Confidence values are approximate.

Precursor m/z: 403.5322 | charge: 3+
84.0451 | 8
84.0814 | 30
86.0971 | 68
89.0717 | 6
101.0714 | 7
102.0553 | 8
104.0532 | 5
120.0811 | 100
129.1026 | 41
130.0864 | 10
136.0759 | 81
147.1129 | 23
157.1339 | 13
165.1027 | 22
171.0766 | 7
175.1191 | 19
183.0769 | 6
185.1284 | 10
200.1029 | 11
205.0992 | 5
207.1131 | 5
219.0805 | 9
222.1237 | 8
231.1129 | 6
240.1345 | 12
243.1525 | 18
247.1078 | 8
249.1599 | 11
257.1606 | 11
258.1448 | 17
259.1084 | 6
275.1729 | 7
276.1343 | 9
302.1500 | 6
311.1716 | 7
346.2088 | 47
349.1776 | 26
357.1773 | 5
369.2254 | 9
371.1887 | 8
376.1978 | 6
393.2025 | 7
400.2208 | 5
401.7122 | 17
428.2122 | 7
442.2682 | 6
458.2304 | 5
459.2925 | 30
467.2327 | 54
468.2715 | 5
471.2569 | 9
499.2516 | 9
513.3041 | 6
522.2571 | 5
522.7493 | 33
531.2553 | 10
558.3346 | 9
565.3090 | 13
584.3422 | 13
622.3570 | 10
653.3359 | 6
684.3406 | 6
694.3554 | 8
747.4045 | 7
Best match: FQMTSEGPRR
Confidence in the match: very high
Chemical formula: C50H81N17O16S; Monoisotopic mass: 1207.5768 Da; Intensity explained: 31%; Source protein: Obscurin (Obscn, A2AAJ9); Species: Mus musculus; Order taken from the database: F1-Q2, T4-E6, G7-R9
Peaks accounted for: imm F 120.08, y8(2+) 467.23, y9-NH3(2+) 522.75, y1 175.12, y4(2+) 243.15, y7(2+) 401.71, b2 276.13, imm E-H2O 84.05, imm E 102.06, y7-NH3(2+) 393.20, imm Q 101.07, b2-NH3 259.11, y6-NH3 684.34, y4-NH3 468.27, y8-H2O(2+) 458.23, y9-H2O(2+) 522.26, imm M 104.05
Likely interfering peptide: IKEAAAYIAQK (3+, m/z 402.57): y1 147.11, y2 275.17, y3 346.21, b4 442.27, y4 459.29, b5 513.30, b6 584.34, y5 622.36, b7 747.40

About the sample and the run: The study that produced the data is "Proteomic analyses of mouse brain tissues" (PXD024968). Sample organism: Mus musculus. enzyme=trypsin. Data were collected with HCD fragmentation on Q Exactive HF.